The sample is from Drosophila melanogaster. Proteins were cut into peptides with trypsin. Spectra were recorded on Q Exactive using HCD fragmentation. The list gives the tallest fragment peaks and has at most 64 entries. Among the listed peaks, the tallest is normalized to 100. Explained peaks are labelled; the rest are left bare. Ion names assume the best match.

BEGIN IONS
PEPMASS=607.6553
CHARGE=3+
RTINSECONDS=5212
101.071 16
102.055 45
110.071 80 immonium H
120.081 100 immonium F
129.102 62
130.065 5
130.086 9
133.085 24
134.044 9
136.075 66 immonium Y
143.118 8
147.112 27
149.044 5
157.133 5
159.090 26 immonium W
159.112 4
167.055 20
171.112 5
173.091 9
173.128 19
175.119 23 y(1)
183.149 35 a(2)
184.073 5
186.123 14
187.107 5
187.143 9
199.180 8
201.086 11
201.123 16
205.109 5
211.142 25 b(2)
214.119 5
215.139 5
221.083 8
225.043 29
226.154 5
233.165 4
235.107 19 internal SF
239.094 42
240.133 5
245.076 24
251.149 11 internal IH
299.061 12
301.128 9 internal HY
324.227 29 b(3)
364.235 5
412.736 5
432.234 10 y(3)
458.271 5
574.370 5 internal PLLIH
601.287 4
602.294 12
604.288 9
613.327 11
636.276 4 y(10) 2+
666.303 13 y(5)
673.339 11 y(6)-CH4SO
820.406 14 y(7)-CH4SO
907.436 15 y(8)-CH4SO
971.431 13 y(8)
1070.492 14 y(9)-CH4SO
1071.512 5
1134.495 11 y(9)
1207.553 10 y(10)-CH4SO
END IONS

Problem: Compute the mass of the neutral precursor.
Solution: 1819.944 Da, found by subtracting 1.00728 from the m/z and multiplying the difference by 3.

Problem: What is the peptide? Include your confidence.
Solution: IPLLIHYSFASM(+15.99)WAR
Reliability: almost certain

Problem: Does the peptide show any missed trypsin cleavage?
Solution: No.

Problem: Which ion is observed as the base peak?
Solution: You are looking at immonium F at m/z 120.081, which corresponds to the immonium ion of phenylalanine.